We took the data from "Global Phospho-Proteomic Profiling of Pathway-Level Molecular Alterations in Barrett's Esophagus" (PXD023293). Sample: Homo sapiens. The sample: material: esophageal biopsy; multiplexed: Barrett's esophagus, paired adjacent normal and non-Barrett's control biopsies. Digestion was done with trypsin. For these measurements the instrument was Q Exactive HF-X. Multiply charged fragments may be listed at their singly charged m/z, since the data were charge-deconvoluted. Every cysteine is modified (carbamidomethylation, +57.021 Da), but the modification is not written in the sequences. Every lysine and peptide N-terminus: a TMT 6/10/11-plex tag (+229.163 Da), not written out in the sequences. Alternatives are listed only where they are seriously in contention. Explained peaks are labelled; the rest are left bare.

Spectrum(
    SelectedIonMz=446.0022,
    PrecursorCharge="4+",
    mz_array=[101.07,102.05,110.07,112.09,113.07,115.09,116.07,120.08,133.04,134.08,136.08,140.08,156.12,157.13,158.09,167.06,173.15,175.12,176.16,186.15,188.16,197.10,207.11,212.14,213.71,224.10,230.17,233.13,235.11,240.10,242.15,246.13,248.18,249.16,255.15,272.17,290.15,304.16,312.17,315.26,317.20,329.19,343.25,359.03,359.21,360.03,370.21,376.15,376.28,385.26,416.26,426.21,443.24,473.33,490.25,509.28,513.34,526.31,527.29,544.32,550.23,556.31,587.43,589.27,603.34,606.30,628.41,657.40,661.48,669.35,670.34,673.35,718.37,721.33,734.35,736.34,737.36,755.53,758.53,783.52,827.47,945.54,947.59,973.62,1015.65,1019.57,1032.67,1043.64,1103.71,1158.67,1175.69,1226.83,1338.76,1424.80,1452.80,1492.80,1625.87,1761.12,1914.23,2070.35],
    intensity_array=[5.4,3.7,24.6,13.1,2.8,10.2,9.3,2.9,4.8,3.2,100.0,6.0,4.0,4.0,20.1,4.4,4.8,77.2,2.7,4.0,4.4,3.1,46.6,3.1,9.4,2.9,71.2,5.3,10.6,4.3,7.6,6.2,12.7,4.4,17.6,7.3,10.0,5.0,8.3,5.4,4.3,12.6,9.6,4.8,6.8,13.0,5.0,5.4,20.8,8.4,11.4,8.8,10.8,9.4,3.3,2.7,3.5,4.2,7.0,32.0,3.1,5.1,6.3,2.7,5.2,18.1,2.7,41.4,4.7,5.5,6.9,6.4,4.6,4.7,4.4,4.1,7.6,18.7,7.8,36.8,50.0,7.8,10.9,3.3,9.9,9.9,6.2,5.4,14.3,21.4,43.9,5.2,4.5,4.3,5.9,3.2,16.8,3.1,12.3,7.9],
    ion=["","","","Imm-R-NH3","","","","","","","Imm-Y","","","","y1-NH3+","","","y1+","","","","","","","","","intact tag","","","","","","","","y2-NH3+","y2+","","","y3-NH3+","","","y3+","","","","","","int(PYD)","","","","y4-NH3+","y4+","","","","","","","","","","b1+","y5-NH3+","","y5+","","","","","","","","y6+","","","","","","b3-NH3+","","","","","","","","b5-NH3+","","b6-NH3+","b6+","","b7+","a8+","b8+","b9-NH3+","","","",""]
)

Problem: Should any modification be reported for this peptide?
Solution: No.

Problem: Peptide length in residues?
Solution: 11 residues long.

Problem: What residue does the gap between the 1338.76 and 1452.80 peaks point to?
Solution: Measured gap 114.04 versus residue mass 114.04: a match to asparagine (N).

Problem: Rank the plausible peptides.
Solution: KGRPYDYNGPR
Confidence in the match: 0.99

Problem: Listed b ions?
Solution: b1, b6, b7 and b8.

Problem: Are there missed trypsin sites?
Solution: Uncut after K1; total 1.